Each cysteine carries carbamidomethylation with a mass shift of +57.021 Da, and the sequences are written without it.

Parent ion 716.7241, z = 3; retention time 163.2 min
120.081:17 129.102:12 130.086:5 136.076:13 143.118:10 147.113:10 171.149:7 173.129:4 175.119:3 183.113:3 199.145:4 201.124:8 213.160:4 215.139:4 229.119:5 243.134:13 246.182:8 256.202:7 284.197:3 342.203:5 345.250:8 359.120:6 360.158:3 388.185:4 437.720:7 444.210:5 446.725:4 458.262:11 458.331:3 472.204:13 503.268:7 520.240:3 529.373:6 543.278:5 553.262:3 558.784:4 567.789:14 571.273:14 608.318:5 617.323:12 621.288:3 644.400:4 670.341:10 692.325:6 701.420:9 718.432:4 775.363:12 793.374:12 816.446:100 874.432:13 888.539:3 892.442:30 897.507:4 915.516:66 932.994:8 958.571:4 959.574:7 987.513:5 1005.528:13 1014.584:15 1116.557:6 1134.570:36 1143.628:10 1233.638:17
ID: DKEFTATVLEVVN[+0.9840]GDALVVK (99%)
Modifications: deamidation on N13
Chemical formula: C96H158N22O33
Mass error: +6.7 ppm
Explained intensity: 84%
Bonds covered: 16 of 19
Protein match: Staphylococcal nuclease domain-containing protein 1 (Tudor-SN, D9N4J4)
Organism: Bombyx mori
Precursor neutral mass: 2147.150 Da
Stretches of unproven order: D1-F4
Fragment assignments:
816.446 → y8
915.516 → y9
1134.570 → b10
892.442 → b8
120.081 → imm(F)
1233.638 → b11
1014.584 → y10
567.789 → b10 2+
243.134 → LE internal
1005.528 → b9
874.432 → b8-H2O
129.102 → y1-H2O
775.363 → b7-H2O
617.323 → b11 2+
793.374 → b7
458.262 → y9 2+
1143.628 → y11
147.113 → y1
701.420 → y7
246.182 → y2
345.250 → y3
201.124 → TV internal
171.149 → VV-CO internal
437.720 → b8-H2O 2+
503.268 → b9 2+
529.373 → y5
692.325 → b6
1116.557 → b10-H2O
359.120 → N[+0.9840]GDA internal
229.119 → EV internal
987.513 → b9-H2O
608.318 → b11-H2O 2+
342.203 → VLE internal
130.086 → y1-NH3
644.400 → y6
173.129 → y3 2+
558.784 → b10-H2O 2+
215.139 → LE-CO internal
199.145 → VV internal
897.507 → y9-H2O
213.160 → VL internal
446.725 → b8 2+
388.185 → b7-H2O 2+
183.113 → TV-H2O internal
520.240 → b4
621.288 → b5
458.331 → y4
284.197 → ALV internal

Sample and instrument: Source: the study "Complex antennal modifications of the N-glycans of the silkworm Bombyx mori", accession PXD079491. Species sampled: Bombyx mori. Conditions of this sample: extract: HILIC glycopeptide enrichment, trypsin in-solution digest. The protease used was trypsin. Spectra were recorded on Q Exactive HF using HCD fragmentation.